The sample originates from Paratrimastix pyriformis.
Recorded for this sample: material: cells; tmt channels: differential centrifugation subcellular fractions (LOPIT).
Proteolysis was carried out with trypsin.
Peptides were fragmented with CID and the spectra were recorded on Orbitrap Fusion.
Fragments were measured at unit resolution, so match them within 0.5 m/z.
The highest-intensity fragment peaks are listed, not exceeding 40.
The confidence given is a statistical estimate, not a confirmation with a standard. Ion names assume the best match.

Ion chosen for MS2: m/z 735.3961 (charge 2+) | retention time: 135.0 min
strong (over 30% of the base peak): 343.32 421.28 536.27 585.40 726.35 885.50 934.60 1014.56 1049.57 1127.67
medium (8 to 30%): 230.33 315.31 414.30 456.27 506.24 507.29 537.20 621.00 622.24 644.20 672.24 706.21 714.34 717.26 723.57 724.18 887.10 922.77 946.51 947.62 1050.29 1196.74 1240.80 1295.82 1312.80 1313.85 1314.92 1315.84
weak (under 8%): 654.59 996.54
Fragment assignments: 421.28 is y3 +FVR; 536.27 is y4 +D; 885.50 is y7 +SFD; 1014.56 is y8 +E; 1127.67 is y9 +I; 343.32 is b1 +[TMT6plex]-L; 456.27 is b2 +I; 585.40 is b3 +E; 934.60 is b6 +SFD; 1049.57 is b7 +D; 1196.74 is b8 +F; 1295.82 is b9 +V; 996.54 is y8-H2O; 654.59 is b4-H2O; 315.31 is a1; 726.35 is precursor-H2O++; 537.20 is y4 13C
Proposed peptide: [TMT6plex]-LIESFDDFVR, probability 0.99
PTMs: a TMT 6/10/11-plex tag on the N-terminus
Theoretical neutral mass: 1468.7765 Da
Error: +0.8 ppm
Intensity explained: 67%
Cleavages seen: 7 of 9
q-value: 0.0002
Neutral mass: 1468.778 Da